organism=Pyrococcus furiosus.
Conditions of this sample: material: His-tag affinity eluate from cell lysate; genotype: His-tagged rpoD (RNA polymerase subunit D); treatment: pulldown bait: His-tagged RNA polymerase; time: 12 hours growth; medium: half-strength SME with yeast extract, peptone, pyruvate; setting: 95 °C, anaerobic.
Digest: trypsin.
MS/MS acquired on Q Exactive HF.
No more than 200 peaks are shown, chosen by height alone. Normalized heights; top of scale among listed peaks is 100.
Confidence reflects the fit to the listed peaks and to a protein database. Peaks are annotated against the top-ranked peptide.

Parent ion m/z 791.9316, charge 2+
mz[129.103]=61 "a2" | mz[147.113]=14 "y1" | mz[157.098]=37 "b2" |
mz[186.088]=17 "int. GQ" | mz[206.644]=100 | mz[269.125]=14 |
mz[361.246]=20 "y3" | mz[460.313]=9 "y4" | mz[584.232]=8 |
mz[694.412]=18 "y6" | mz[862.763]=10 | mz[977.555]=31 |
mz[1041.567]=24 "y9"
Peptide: GVGQTVTM(ox)VSFVTIK
Assignment confidence: very likely
Molecular formula: C70H119N17O22S; Monoisotopic mass: 1581.8436 Da; Matched intensity: 55%; Cleavages seen: 6 of 14; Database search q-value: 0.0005; Protein match: Uncharacterized HTH-type transcriptional regulator PF0250 (PF0250, Q8U445); Protein positions: 133-147; Neutral mass: 1581.849 Da